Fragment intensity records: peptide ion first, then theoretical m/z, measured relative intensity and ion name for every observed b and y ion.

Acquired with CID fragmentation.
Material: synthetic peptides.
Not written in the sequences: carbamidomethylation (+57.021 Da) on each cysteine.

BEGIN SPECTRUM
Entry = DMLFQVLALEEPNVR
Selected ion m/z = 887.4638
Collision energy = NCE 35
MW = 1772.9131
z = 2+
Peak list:
[360.1588, 3.0] (b3+)
[485.2831, 100.0] (y4+)
[507.2272, 3.0] (b4+)
[570.3246, 2.0] (y10++)
[614.3256, 79.0] (y5+)
[635.2858, 3.0] (b5+)
[707.8881, 2.0] (y12++)
[734.3542, 19.0] (b6+)
[743.3682, 86.0] (y6+)
[764.4301, 1.0] (y13++)
[829.9504, 2.0] (y14++)
[847.4382, 28.0] (b7+)
[856.4523, 56.0] (y7+)
[918.4753, 36.0] (b8+)
[927.4894, 46.0] (y8+)
[1031.5594, 59.0] (b9+)
[1040.5735, 34.0] (y9+)
[1139.6418, 11.0] (y10+)
[1160.6021, 58.0] (b10+)
[1267.7004, 8.0] (y11+)
[1289.6447, 64.0] (b11+)
[1414.7689, 3.0] (y12+)
[1599.8087, 7.0] (b14+)
END SPECTRUM

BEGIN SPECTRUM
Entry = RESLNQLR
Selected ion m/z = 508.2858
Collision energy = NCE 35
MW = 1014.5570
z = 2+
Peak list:
[175.1190, 50.0] (y1+)
[243.6372, 4.5] (b4++)
[286.1510, 18.2] (b2+)
[288.2030, 9.1] (y2+)
[300.6586, 9.1] (b5++)
[364.6879, 18.2] (b6++)
[373.1830, 18.2] (b3+)
[416.2616, 13.6] (y3+)
[486.2671, 45.5] (b4+)
[530.3045, 13.6] (y4+)
[600.3100, 40.9] (b5+)
[643.3886, 22.7] (y5+)
[728.3686, 90.9] (b6+)
[730.4206, 90.9] (y6+)
[841.4526, 100.0] (b7+)
[859.4632, 81.8] (y7+)
END SPECTRUM

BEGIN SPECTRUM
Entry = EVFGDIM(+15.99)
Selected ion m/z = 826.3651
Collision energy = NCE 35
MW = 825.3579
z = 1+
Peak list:
[279.1373, 10.0] (y2+)
[376.1867, 2.0] (b3+)
[394.1642, 4.0] (y3+)
[433.2082, 17.0] (b4+)
[451.1857, 15.0] (y4+)
[548.2351, 12.0] (b5+)
[598.2542, 100.0] (y5+)
[661.3192, 75.0] (b6+)
[697.3225, 1.0] (y6+)
END SPECTRUM